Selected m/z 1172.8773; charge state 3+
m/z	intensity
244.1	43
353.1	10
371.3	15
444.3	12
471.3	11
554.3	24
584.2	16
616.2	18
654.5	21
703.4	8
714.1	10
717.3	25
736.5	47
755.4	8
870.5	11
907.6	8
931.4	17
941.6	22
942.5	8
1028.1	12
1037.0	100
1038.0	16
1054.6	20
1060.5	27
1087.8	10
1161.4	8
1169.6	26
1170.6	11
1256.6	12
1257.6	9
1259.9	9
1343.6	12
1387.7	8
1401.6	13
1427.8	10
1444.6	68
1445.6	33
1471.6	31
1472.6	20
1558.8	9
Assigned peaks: [(244.1, "y2 +PK"), (444.3, "y4 +SL"), (616.2, "y6 +GD"), (717.3, "y7 +T"), (931.4, "y9 +DV"), (1060.5, "y10 +E"), (1471.6, "y14"), (736.5, "y14++"), (1558.8, "y15 +S"), (1037.0, "y21++"), (1087.8, "y22++ +T"), (554.3, "b5"), (755.4, "b7 +SN"), (870.5, "b8 +D"), (941.6, "b9 +A"), (471.3, "b9++"), (1054.6, "b10 +L"), (1169.6, "b11 +D"), (1256.6, "b12 +S"), (1343.6, "b13 +S"), (1444.6, "b14 +T"), (1028.1, "y21-H2O++"), (353.1, "b3-NH3"), (907.6, "y18-H2O++ or b18++"), (942.5, "b9 iso1"), (1257.6, "b12 iso1"), (1445.6, "b14 iso1"), (1472.6, "y14 iso1")]
First choice: VNRAISNDALDSSTPGSEGSSPDAQEDVTGDSLPK
Chance of being right: 0.99
Modifications: none | Chemical formula: C142H230N42O62 | Monoisotopic mass: 3515.6136 Da | Matched intensity: 82% | Residues the ladder does not order: V1-I5, S6-N7, P15-S20, P22-Q25, D27-V28, G30-D31, S32-L33, P34-K35

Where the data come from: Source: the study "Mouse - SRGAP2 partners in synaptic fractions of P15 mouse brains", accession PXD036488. The sample under study is from Mus musculus. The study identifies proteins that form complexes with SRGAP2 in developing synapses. Experimental condition: strain: Swiss; material: brain synaptic membrane fraction; time: postnatal day 15; extract: co-immunoprecipitation, on-bead tryptic digest. The peptides come from proteins digested with trypsin. Fragmentation: HCD; instrument: Orbitrap Fusion. MS2 resolution: low (0.5 m/z tolerance).